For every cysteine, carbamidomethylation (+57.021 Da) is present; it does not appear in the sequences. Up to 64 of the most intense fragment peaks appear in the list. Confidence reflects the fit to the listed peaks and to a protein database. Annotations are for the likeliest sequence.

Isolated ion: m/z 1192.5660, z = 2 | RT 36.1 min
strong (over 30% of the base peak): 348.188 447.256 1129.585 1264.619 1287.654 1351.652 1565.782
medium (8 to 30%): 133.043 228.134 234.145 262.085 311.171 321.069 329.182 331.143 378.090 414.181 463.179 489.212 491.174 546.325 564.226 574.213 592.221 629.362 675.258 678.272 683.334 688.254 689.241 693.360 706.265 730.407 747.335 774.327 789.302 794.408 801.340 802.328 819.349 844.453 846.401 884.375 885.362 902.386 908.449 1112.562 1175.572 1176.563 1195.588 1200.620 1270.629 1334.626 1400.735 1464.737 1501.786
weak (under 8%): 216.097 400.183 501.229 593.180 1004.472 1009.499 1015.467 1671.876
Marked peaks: y11-CH4SO+ = 1129.585; y13+ = 1351.652; y13-CH4SO+ = 1287.654; y12+ = 1264.619; y3+ = 348.188; y4+ = 447.256; y15+ = 1565.782; y12-CH4SO+ = 1200.620; y14+ = 1464.737; b8-H2O+ = 902.386; y15-CH4SO+ = 1501.786; y5+ = 546.325; y14-CH4SO+ = 1400.735; b6-H2O+ = 688.254; b6-NH3+ = 689.241; b6+ = 706.265; int. CCG = 378.090; b3+ = 329.182; b2+ = 228.134; b7-NH3+ = 802.328; int. CCGL = 491.174; y6+ = 693.360; b7-H2O+ = 801.340; y11-NH3+ = 1176.563; y11-H2O+ = 1175.572; int. CGL = 331.143; int. CC = 321.069; y2+ = 234.145; y8-CH4SO+ = 844.453; y7+ = 794.408; imm. C(cam) = 133.043; b7+ = 819.349; y6-CH4SO+ = 629.362; b4+ = 489.212; b3-H2O+ = 311.171; a6+ = 678.272; y7-CH4SO+ = 730.407; int. TC = 262.085; y8+ = 908.449; y13-NH3+ = 1334.626; y9+ = 1009.499; b9-H2O+ = 1015.467; int. PSTNT = 501.229; int. PSTN = 400.183; int. NT = 216.097
Proposed peptides:
1. INTCCGLTISAPSTNTM[+15.9949]VVNSK | very high
Theoretical neutral mass: 2383.1182 Da
Mass error: -0.3 ppm
Explained intensity: 80%
Bond coverage: 16 of 21
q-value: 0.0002
Observed mass: 2383.117 Da
Residues the ladder does not order: I1-N2, C5-G6, A11-S13, S21-K22

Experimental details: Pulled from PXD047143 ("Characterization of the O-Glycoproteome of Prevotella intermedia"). Sample organism: Prevotella intermedia ATCC 25611 = DSM 20706. For digestion, trypsin was used. Note that the instrument was Orbitrap Fusion Lumos.